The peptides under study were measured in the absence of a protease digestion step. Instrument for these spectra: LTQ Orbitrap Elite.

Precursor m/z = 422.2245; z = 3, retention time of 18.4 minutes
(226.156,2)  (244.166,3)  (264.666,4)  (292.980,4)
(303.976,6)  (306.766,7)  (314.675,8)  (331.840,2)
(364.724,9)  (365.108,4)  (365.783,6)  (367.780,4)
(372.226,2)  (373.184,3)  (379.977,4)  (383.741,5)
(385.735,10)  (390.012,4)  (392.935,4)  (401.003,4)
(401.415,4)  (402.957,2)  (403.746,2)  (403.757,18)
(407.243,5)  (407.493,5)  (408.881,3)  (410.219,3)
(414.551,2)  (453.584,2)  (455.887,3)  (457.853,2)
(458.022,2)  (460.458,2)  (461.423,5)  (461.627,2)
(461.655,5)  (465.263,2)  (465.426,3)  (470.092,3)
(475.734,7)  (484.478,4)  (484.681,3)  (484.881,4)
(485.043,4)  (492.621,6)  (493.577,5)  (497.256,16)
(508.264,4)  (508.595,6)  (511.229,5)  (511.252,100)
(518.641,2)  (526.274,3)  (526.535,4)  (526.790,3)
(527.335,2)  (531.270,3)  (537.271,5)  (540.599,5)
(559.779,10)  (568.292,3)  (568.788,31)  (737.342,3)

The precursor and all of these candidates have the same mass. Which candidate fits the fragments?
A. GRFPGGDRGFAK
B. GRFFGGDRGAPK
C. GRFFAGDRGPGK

B, GRFFGGDRGAPK.

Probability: 99%
Fragment matches: 226.156 is y2-H2O, 244.166 is y2, 264.666 is y5++, 372.226 is y4, 475.734 is b9++, 508.264 is b4, 511.252 is b10++, 526.274 is y10++, 559.779 is b11++, 737.342 is b7